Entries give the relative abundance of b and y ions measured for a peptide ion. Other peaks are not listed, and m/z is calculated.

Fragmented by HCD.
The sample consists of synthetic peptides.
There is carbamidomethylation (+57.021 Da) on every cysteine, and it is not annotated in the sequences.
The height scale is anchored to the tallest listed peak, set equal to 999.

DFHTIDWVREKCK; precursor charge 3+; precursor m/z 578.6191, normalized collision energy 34
147.113 999 y1
251.108 38 b4^2+
263.103 114 b2
307.143 392 y2
400.162 544 b3
435.238 63 y3
501.209 126 b4
503.269 569 y7^2+
560.782 190 y8^2+
564.281 63 y4
614.293 38 b5
617.324 291 y9^2+
667.848 822 y10^2+
714.357 63 b11^2+
720.382 76 y5
729.320 101 b6
736.377 354 y11^2+
794.372 63 b12^2+
819.451 63 y6
1005.530 89 y7
1120.557 126 y8
1233.641 25 y9

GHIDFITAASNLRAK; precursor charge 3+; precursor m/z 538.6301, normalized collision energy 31
147.113 328 y1
195.088 999 b2
218.150 75 y2
301.193 45 y5^2+
308.172 239 b3
342.179 15 b6^2+
344.709 194 y6^2+
374.251 104 y3
380.227 328 y7^2+
392.703 179 b7^2+
415.746 209 y8^2+
423.199 179 b4
428.222 30 b8^2+
463.740 30 b9^2+
466.270 283 y9^2+
487.335 164 y4
522.812 75 y10^2+
570.267 686 b5
596.346 104 y11^2+
601.378 328 y5
653.859 343 y12^2+
683.351 492 b6
688.410 910 y6
710.401 507 y13^2+
734.389 30 b14^2+
759.447 745 y7
784.399 194 b7
830.484 492 y8
855.436 149 b8
926.473 45 b9
931.532 462 y9
1044.616 45 y10

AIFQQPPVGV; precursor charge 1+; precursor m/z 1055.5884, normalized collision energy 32
185.128 20 b2
332.197 20 b3
371.229 80 y4
460.255 30 b4
468.282 999 y5
588.314 40 b5
685.367 10 b6

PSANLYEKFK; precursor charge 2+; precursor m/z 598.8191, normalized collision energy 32
147.113 709 y1
185.092 559 b2
256.129 110 b3
294.181 480 y2
370.172 260 b4
422.276 430 y3
483.256 260 b5
506.777 80 y8^2+
550.293 300 y9^2+
551.319 130 y4
646.320 90 b6
714.382 659 y5
775.362 110 b7
827.466 320 y6
903.457 250 b8
941.509 579 y7
1012.546 699 y8
1050.526 140 b9
1099.578 999 y9

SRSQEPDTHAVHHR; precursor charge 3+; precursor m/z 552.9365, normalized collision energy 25
429.228 999 y7^2+
519.734 285 b9^2+
535.268 285 y9^2+
548.305 143 y4
555.252 285 b10^2+
619.342 285 y5
800.353 571 b7

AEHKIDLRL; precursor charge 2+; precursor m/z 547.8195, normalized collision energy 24
288.203 30 y2
338.146 200 b3
401.287 709 y3
447.780 999 y7^2+
466.241 160 b4
482.272 80 b8^2+
512.301 30 y8^2+
516.314 110 y4
579.325 50 b5
629.398 270 y5
694.352 539 b6
757.493 230 y6
894.552 40 y7

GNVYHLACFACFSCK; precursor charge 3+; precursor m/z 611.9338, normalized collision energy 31
136.074 80 imm(Y)
147.113 100 y1
172.072 330 b2
307.143 280 y2
351.141 110 y5^2+
394.175 430 y3
458.211 70 b8^2+
541.244 490 y4
571.262 80 b5
684.346 140 b6
700.799 130 y11^2+
701.275 999 y5
755.383 210 b7
772.312 579 y6
782.331 110 y12^2+
831.865 80 y13^2+
915.414 330 b8
919.380 250 y7
1062.483 70 b9
1079.411 120 y8
1133.520 60 b10
1150.448 140 y9
1263.532 100 y10

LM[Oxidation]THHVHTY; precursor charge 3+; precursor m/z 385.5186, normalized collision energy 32
182.081 999 y1
283.129 679 y2
397.191 120 y6^2+
420.188 340 y3
447.714 210 y7^2+
521.232 140 y8^2+
636.292 160 b5
656.315 170 y5
735.361 170 b6
793.374 130 y6

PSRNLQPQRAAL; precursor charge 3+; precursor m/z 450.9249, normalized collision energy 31
132.102 30 y1
228.122 20 b4^2+
284.664 90 b5^2+
328.198 110 y6^2+
341.193 20 b3
348.693 120 b6^2+
430.277 40 y4
455.236 90 b4
539.299 30 b9^2+
558.336 70 y5
568.320 210 b5
574.818 20 b10^2+
583.841 20 y10^2+
610.336 60 b11^2+
627.357 240 y11^2+
655.389 999 y6
696.379 100 b6
783.447 20 y7

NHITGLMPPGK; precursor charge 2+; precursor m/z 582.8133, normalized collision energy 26
147.113 33 y1
252.109 688 b2
301.187 180 y3
365.193 360 b3
398.240 999 y4
432.723 16 b8^2+
466.241 65 b4
523.262 33 b5
525.792 180 y10^2+
529.280 98 y5
636.346 197 b6
699.386 131 y7
767.387 360 b7
800.433 540 y8
864.440 33 b8
913.518 491 y9

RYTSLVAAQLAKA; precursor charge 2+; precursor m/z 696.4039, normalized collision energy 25
218.150 519 y2
289.187 250 y3
360.706 20 b6^2+
396.224 190 b7^2+
402.271 130 y4
431.743 410 b8^2+
495.772 330 b9^2+
530.330 70 y5
552.314 539 b10^2+
587.833 160 b11^2+
601.367 60 y6
621.336 70 b5
651.880 100 b12^2+
672.404 80 y7
720.404 270 b6
791.441 220 b7
862.478 200 b8
990.537 509 b9
1103.621 440 b10
1174.658 999 b11
1235.699 40 y12

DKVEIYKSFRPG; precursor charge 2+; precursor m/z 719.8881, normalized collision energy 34
173.092 130 y2
244.129 440 b2
329.193 50 y3
343.198 400 b3
472.240 240 b4
476.262 100 y4
484.272 40 y8^2+
548.793 100 y9^2+
563.294 440 y5
585.324 100 b5
598.327 200 y10^2+
633.846 80 b10^2+
662.375 180 y11^2+
682.372 90 b11^2+
691.389 430 y6
748.388 30 b6
854.452 999 y7
967.536 509 y8
1096.579 789 y9
1195.647 350 y10

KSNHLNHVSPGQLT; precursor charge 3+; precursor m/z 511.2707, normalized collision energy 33
120.066 839 y1
216.134 30 b2
233.150 260 y2
330.177 30 b3
416.215 200 b7^2+
465.749 200 b8^2+
467.236 80 b4
509.265 609 b9^2+
515.282 20 y5
557.791 80 b10^2+
580.320 100 b5
586.302 559 b11^2+
602.314 10 y6
650.331 999 b12^2+
694.363 60 b6
706.873 100 b13^2+
831.422 100 b7
930.490 240 b8
1017.522 290 b9
1171.597 40 b11

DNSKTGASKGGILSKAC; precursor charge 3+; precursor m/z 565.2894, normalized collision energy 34
179.048 999 y1
230.077 390 b2
250.086 400 y2
289.652 10 y5^2+
317.109 90 b3
378.181 210 y3
465.213 350 y4
467.263 110 y9^2+
473.733 40 b10^2+
502.244 70 b11^2+
510.779 70 y10^2+
546.252 60 b5
558.786 30 b12^2+
574.808 150 y12^2+
578.297 300 y5
603.273 20 b6
615.328 20 b13^2+
625.332 330 y13^2+
658.844 20 b14^2+
674.310 40 b7
689.380 70 y14^2+
691.381 30 y6
722.891 30 b15^2+
732.896 100 y15^2+
748.402 60 y7
758.410 40 b16^2+
761.342 40 b8
805.424 190 y8
889.437 20 b9
933.519 10 y9
1003.480 10 b11